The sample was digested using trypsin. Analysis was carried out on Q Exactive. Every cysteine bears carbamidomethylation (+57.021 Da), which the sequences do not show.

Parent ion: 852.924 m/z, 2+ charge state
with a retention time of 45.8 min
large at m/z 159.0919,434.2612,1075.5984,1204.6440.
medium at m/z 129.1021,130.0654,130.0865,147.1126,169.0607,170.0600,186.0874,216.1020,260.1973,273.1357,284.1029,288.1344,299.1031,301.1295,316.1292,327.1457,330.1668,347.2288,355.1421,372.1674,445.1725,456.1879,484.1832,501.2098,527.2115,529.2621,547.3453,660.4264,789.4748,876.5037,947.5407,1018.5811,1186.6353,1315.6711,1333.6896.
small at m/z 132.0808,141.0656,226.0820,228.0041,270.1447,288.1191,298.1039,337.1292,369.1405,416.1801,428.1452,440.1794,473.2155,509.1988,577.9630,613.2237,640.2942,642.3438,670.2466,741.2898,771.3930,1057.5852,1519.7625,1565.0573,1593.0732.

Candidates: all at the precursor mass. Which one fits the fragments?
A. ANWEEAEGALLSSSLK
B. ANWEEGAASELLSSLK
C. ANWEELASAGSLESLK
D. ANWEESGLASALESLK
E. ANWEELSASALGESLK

(B)

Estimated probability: 99%
Peak assignments:
147.1126,y1+ +K
260.1973,y2+ +L
347.2288,y3+ +S
434.2612,y4+ +S
547.3453,y5+ +L
660.4264,y6+ +L
789.4748,y7+ +E
876.5037,y8+ +S
947.5407,y9+ +A
1018.5811,y10+ +A
1075.5984,y11+ +G
1204.6440,y12+ +E
1333.6896,y13+ +E
1519.7625,y14+ +W
186.0874,b2+ +AN
372.1674,b3+ +W
501.2098,b4+ +E
129.1021,y1-H2O+
130.0865,y1-NH3+
1057.5852,y11-H2O+
1186.6353,y12-H2O+
1315.6711,y13-H2O+
169.0607,b2-NH3+
355.1421,b3-NH3+
484.1832,b4-NH3+
613.2237,b5-NH3+
670.2466,b6-NH3+
741.2898,b7-NH3+
473.2155,a4+
273.1357,internal-NW-CO
288.1191,internal-ASE
288.1344,internal-WE-CO
301.1295,internal-NW
316.1292,internal-WE
330.1668,internal-SEL
445.1725,internal-WEE
159.0919,Imm-W